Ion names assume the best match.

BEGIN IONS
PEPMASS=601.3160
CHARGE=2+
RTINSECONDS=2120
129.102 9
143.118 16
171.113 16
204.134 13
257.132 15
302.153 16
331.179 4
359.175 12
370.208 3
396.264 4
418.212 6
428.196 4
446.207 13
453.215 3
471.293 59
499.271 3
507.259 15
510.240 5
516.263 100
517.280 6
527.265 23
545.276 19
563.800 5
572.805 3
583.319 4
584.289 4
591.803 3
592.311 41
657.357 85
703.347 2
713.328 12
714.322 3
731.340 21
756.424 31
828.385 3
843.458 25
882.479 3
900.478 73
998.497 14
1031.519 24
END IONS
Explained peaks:
204.134: y2
471.293: y5
657.357: y7
756.424: y8
843.458: y9
900.478: y10
1031.519: y11
516.263: y11++
572.805: y12++
171.113: b2
302.153: b3
359.175: b4
446.207: b5
545.276: b6
731.340: b8
828.385: b9
998.497: b11
563.800: b12++
507.259: y11-H2O++
428.196: b5-H2O
527.265: b6-H2O
584.289: b7-H2O
713.328: b8-H2O
143.118: a2
331.179: a4
418.212: a5
517.280: a6
703.347: a8
592.311: precursor-H2O++
Assignment: GLMGSVGEPGLKG
Match confidence: very high
Lower-ranked matches: -
Mods: none; Chemical formula: C51H88N14O17S; Theoretical neutral mass: 1200.6173 Da; Explained intensity: 92%; Backbone bonds with an ion: 10 of 12; Observed mass: 1200.617 Da; Residues the ladder does not order: G7-E8, G10-L11

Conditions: The data were collected using HCD fragmentation. Source: synthetic peptides.